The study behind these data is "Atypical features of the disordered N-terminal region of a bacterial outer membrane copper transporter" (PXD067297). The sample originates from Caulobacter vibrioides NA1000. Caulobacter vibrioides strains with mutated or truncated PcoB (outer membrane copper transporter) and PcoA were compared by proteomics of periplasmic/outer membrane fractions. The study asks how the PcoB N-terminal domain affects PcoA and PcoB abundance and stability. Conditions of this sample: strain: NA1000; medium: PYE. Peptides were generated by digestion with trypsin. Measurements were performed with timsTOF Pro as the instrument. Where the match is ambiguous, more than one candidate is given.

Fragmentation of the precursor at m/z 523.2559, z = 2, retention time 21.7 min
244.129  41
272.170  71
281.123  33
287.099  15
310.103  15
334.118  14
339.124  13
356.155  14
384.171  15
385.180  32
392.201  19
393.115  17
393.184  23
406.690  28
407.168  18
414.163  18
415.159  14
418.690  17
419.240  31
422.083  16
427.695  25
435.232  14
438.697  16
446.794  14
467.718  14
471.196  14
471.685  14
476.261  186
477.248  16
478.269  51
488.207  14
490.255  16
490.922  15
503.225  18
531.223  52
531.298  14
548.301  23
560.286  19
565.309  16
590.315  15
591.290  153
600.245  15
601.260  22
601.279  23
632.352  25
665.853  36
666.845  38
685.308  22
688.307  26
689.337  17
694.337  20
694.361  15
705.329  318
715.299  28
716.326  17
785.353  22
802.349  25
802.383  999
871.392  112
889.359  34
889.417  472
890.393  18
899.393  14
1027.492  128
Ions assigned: 272.170: y2 +PR, 419.240: y3 +F, 476.261: y4 +G, 591.290: y5 +D, 705.329: y6 +N, 802.383: y7 +P, 889.417: y8 +S, 244.129: b3 +GVS, 871.392: b9, 688.307: y6-NH3, 785.353: y7-NH3, 393.184: y7-NH3^2+, 287.099: internal-NDG, 414.163: internal-SPND
Leading candidate: GVSPNDGFPR (prob. 99%)
Monoisotopic mass: 1044.4989 Da
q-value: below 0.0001
Protein: Acyl-CoA thioesterase 2 (CCNA_03764, A0A0H3CDZ4)
Location: 23-32
Residues whose order the peaks leave open: G1-V2